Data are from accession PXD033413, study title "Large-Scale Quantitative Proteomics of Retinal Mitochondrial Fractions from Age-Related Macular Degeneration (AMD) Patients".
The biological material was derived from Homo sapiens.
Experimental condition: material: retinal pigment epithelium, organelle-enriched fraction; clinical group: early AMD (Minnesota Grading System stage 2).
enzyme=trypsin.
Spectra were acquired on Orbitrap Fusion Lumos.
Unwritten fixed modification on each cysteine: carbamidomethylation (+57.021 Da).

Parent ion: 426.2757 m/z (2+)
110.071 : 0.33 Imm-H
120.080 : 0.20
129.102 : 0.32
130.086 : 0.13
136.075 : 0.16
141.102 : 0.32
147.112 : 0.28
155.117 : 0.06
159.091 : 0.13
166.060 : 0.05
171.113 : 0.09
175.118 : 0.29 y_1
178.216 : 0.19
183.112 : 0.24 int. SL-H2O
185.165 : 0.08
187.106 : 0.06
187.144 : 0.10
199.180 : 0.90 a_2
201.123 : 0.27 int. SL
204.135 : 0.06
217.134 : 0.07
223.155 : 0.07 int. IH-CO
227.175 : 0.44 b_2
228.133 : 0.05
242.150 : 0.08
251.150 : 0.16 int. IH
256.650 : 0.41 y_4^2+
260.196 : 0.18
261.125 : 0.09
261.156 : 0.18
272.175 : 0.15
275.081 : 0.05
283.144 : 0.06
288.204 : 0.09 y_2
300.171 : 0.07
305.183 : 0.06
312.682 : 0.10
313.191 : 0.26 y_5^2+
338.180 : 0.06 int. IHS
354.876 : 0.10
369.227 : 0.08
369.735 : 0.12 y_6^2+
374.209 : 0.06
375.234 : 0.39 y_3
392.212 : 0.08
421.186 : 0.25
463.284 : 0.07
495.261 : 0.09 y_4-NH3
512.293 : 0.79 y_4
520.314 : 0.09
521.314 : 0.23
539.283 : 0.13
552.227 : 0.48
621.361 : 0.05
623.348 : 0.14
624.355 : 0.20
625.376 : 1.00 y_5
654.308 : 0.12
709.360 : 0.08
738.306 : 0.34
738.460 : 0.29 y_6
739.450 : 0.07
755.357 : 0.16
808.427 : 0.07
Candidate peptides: {"ILIHSLR": "30%", "LLLHSLR": "30%", "ILLHSLR": "30%"}
Measured neutral mass: 850.537 Da